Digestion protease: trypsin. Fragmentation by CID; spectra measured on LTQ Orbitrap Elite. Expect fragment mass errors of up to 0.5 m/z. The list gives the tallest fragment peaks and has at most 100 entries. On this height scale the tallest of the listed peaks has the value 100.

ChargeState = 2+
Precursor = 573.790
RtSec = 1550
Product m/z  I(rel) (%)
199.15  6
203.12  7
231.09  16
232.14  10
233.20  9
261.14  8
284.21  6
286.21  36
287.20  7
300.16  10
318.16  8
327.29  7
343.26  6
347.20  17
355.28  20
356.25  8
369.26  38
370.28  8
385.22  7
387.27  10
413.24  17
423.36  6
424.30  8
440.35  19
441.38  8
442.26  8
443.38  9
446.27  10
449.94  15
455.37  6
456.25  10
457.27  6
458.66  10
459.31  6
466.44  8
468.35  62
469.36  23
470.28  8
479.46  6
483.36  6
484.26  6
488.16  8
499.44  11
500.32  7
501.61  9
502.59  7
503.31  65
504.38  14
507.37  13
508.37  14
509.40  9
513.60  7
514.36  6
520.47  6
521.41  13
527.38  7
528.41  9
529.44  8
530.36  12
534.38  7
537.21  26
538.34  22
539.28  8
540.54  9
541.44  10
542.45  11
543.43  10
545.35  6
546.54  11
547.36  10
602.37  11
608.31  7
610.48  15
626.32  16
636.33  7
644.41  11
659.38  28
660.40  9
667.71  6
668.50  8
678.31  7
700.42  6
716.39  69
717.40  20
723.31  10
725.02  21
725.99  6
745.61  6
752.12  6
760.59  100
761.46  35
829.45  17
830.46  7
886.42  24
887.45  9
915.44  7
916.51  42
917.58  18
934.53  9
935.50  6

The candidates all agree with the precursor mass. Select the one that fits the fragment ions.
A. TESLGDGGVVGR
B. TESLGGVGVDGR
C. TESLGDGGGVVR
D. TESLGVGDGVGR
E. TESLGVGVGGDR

B, i.e. TESLGGVGVDGR. Match counts for b and y ions: 12 for A, 16 for B, 10 for C, 12 for D and 11 for E.

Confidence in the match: near certain, 99%
Assigned peaks:
203.12 → a2
231.09 → b2
232.14 → y2
300.16 → b3-H2O
318.16 → b3
347.20 → y3
413.24 → b4-H2O
446.27 → y4
488.16 → b5
503.31 → y5
504.38 → y5 13C
545.35 → b6
602.37 → y6
626.32 → b7-H2O
644.41 → b7
659.38 → y7
660.40 → y7 13C
716.39 → y8
717.40 → y8 13C
829.45 → y9
830.46 → y9 13C
915.44 → b10
916.51 → y10
917.58 → y10 13C